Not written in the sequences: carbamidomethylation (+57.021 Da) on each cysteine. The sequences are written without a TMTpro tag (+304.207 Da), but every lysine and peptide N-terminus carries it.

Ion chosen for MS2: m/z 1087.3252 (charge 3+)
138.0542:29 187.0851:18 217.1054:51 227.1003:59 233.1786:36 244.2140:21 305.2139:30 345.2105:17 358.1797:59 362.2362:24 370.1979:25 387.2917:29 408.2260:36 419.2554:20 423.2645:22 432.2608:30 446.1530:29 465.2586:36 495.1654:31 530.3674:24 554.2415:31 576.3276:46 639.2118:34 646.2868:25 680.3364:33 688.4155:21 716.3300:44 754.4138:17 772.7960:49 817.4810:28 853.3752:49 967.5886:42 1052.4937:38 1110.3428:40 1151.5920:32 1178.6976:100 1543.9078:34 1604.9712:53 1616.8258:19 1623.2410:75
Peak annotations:
- b1, 362.24
- b3, 576.33
- b5, 817.48
- b9, 1604.97
- intact tag, 305.21
Possible identities:
  GDVIQIIEKPPVGTWLGLLNGK: low

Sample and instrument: Taxonomy: Homo sapiens. Experimental condition: run type: fraction series; material: spinal cord tissue; extract: high-pH reversed-phase peptide fraction; fraction: 49. Proteins were proteolysed with trypsin. How were the spectra acquired? On Orbitrap Astral, using HCD.